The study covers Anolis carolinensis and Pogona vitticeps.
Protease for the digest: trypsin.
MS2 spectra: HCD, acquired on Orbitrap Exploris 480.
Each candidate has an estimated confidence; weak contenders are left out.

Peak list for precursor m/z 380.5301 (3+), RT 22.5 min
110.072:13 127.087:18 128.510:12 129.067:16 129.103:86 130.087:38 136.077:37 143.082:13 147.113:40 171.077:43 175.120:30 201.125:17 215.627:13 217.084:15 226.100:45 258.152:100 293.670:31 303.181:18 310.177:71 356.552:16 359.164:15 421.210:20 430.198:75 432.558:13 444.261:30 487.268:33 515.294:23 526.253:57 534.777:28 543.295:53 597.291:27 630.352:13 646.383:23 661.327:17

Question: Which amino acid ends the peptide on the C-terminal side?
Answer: Lysine [K].

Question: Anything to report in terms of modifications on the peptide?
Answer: Negative.

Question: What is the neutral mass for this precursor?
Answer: The expression (m/z − 1.00728) × 3 evaluates to 1138.568 Da.

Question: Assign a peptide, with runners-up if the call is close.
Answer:
1. ASRDIASEYK - confident, 99%

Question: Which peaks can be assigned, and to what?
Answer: y1+ (147.113), y2+ (310.177), y4+ (526.253), y5+ (597.291), y9++ (534.777), b4+ (430.198), b5+ (543.295), y1-H2O+ (129.103), y1-NH3+ (130.087), y3-H2O+ (421.210), a5+ (515.294), internal-SE (217.084), Y immonium (136.077)